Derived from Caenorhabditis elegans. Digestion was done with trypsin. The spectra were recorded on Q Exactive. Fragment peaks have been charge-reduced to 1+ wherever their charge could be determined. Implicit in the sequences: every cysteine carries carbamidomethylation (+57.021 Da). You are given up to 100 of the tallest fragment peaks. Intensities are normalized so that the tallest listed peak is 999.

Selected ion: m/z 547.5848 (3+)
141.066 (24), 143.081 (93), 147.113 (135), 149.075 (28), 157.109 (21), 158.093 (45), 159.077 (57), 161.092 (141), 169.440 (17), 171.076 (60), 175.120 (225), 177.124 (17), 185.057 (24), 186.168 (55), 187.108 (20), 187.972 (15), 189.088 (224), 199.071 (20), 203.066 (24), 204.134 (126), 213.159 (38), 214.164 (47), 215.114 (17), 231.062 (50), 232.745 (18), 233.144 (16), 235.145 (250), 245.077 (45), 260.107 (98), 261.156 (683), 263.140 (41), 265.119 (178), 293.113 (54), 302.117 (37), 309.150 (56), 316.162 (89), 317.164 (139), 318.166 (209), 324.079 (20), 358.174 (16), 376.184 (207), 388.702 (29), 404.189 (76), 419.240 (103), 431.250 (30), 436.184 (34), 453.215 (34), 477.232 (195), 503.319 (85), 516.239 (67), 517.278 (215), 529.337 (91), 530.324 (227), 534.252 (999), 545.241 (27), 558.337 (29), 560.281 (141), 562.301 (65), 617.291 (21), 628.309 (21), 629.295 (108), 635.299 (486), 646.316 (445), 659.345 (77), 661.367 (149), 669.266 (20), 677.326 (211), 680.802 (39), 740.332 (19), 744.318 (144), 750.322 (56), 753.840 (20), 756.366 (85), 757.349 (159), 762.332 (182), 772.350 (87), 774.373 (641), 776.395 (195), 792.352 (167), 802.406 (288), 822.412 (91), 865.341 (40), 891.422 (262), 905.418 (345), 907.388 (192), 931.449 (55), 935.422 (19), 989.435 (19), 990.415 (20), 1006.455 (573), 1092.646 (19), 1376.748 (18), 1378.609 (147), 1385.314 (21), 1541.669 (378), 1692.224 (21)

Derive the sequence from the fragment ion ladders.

Precursor: m/z 547.5848; charge: 3+; neutral mass: 1639.733 Da.

We read the y series from the C-terminus, starting from water plus a proton (19.018):
y1 147.113: +128.095 = K
y2 204.134: +57.021 = G
y3 261.156: +57.022 = G
y4 376.184: +115.028 = D
y5 477.232: +101.048 = T
y6 534.252: +57.020 = G
y7 635.299: +101.047 = T
y8 750.322: +115.023 = D
y(n) 1378.609: +628.287 = a gap, not read here
y(n) 1541.669: +163.060 = Y
Subtract the last y ion from the whole peptide (MH+): 99.07 = V

Starting from a proton (1.007), the b series reads from the N-terminus:
b2 263.140: +262.133 = maybe V + Y; order not shown
b3 419.240: +156.100 = R
b5 661.367: +242.127 = maybe E + L/I, or K + N; order not shown
b6 776.395: +115.028 = D
b7 891.422: +115.027 = D
b8 1006.455: +115.033 = D

From these steps alone: VYR<gap 242.127>DDDTGTDGGK.

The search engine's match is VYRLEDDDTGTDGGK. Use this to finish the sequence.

242.127 Da is LE, whose residues add up to 242.127.
Total: 1639.733 Da calculated, 1639.733 Da from the precursor.

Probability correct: 0.99
Peak assignments: 534.252: y6+; 261.156: y3+; 1006.455: b8+; 635.299: y7+; 1541.669: y14+; 891.422: b7+; 235.145: a2+; 376.184: y4+; 776.395: b6+; 477.232: y5+; 762.332: y14-H2O++; 661.367: b5+; 1378.609: y13+; 147.113: y1+; 204.134: y2+; 419.240: b3+; 516.239: y6-H2O+; 562.301: int(YRLE); 159.077: int(TG); 309.150: y7-H2O++; 750.322: y8+; 231.062: int(DD); 245.077: int(ED); 263.140: b2+; 680.802: y13-H2O++; 388.702: b6++; 545.241: b9-H2O++; 141.066: int(TG-H2O); 203.066: int(DD-CO); 617.291: y7-H2O+; 187.108: y2-NH3+; 989.435: b8-NH3+; 358.174: y4-H2O+